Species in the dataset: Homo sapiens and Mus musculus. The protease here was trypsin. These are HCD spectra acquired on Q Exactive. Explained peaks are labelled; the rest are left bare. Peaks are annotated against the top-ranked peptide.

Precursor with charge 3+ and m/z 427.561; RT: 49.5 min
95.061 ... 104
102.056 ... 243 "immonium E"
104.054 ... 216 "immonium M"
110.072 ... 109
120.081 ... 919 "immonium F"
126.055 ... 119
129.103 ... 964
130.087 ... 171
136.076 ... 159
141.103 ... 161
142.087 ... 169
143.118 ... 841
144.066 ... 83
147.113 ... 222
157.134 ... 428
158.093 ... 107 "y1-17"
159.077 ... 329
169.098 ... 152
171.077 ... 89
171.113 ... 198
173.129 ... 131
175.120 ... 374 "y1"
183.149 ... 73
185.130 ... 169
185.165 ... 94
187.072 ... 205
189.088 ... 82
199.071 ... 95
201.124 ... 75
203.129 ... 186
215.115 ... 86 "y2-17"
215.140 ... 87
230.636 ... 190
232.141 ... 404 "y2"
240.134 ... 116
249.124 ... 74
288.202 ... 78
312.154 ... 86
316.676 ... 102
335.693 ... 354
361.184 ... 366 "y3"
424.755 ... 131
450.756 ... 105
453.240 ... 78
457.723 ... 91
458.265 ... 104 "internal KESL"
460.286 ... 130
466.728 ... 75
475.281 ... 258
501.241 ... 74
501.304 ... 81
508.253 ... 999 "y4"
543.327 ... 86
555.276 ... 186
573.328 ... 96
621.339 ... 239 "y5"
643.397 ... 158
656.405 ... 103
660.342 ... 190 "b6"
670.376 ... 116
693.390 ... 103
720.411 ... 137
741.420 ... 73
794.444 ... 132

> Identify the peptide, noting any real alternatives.
MAKESLLFEGR (prob. 99%)

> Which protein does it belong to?
Hexokinase-1 (Hk1, P17710, Mus musculus), residues 369 to 379.

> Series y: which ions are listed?
y1, y2, y3, y4 and y5.

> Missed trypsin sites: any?
No cut occurred after K3, so the count is 1.